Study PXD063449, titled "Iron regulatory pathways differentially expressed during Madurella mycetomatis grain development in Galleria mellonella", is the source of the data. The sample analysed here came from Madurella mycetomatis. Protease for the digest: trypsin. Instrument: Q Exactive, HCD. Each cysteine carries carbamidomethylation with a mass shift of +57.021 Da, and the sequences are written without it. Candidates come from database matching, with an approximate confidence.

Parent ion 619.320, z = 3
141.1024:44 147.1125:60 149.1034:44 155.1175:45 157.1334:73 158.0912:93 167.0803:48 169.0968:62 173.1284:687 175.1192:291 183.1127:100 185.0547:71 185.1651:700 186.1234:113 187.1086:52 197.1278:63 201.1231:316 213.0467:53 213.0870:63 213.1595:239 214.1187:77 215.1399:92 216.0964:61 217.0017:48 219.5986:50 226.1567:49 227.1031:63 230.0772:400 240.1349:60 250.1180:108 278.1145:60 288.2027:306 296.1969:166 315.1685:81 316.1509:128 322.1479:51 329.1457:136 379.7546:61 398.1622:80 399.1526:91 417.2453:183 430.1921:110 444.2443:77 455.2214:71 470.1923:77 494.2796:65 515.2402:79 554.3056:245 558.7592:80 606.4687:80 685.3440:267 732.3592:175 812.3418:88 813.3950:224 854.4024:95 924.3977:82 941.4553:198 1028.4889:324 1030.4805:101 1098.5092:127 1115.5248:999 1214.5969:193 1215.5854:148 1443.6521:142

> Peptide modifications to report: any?
No modification to report.

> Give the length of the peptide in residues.
Residue count: 16.

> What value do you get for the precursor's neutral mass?
With 1.00728 as the proton mass, (m/z − 1.00728) × 3 = 1854.938 Da.

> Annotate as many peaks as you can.
175.1192	y1
288.2027	y2
417.2453	y3
554.3056	y4
685.3440	y5
813.3950	y6
941.4553	y7
1028.4889	y8
1115.5248	y9
1214.5969	y10
1443.6521	y12
213.1595	b2
158.0912	y1-NH3
1098.5092	y9-NH3
296.1969	b3-H2O
185.1651	a2
169.0968	int VS-H2O
173.1284	int VT-CO
183.1127	int VT-H2O
186.1234	int NV-CO
187.1086	int VS
201.1231	int VT
214.1187	int NV
216.0964	int SQ
230.0772	int DN
316.1509	int TVD
329.1457	int VDN
430.1921	int TVDN

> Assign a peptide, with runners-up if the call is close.
1. IVTVDNVSSQQMHEIR - probable

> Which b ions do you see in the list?
b2.